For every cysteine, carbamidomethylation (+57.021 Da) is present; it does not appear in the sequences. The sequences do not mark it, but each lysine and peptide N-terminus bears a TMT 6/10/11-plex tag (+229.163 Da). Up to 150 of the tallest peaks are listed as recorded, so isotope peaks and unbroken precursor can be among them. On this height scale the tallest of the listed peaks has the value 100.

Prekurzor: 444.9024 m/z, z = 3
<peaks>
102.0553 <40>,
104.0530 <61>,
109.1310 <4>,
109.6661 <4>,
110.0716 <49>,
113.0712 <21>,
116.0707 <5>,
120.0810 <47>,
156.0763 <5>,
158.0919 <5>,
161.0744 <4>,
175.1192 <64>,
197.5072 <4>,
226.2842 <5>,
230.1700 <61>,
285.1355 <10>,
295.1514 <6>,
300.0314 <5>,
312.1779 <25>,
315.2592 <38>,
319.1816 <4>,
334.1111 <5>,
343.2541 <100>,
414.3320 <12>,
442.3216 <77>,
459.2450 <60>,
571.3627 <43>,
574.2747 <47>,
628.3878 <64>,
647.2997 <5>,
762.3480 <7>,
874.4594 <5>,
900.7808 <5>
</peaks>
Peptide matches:
  LVEGMDFHR (99%)
Modified residues: only the fixed ones; Formula: C56[13C]4H94N15[15N]O16S; Monoisotopic mass: 1331.6859 Da; Intensity explained: 92%; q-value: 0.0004; Measured neutral mass: 1331.685 Da; Peptide ends: one end was not made by the enzyme; Order not fixed by the main ion series: none
Ion assignments: {"175.1192": "y1 +R", "312.1779": "y2 +H", "459.2450": "y3 +F", "574.2747": "y4 +D", "762.3480": "y6 +GM", "343.2541": "b1 +L", "442.3216": "b2 +V", "571.3627": "b3 +E", "628.3878": "b4 +G", "874.4594": "b6 +MD", "158.0919": "y1-NH3", "295.1514": "y2-NH3", "315.2592": "a1", "414.3320": "a2", "285.1355": "int(FH)", "102.0553": "Imm-E", "104.0530": "Imm-M", "110.0716": "Imm-H", "120.0810": "Imm-F", "230.1700": "intact tag"}

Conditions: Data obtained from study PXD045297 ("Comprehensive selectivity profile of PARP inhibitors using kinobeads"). Sample species: Homo sapiens. Recorded for this sample: material: lysate mix of HEK293, K-562, HepG2 cells and placenta; method: kinobeads pull-down, TMT labelled. Cleaved with trypsin.